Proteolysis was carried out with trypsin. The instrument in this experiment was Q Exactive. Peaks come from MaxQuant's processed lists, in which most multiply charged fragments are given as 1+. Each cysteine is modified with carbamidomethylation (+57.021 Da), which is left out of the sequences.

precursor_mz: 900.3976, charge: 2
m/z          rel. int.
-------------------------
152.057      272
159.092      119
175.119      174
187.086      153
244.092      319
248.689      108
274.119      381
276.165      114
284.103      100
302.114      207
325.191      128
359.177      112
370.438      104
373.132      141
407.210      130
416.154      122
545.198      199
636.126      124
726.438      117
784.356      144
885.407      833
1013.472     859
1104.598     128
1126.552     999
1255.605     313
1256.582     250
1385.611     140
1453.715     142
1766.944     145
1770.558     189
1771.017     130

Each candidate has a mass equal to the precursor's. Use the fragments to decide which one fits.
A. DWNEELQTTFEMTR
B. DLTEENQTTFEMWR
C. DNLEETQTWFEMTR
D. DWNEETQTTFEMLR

A, DWNEELQTTFEMTR. Matched ions (b and y): 11 for A, 1 for B, 3 for C and 6 for D.

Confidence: 0.99
Peak labels:
175.119 y1
276.165 y2
407.210 y3
784.356 y6
885.407 y7
1013.472 y8
1126.552 y9
1255.605 y10
302.114 b2
416.154 b3
545.198 b4
284.103 b2-H2O
274.119 a2
244.092 NE internal
373.132 NEE internal
159.092 imm(W)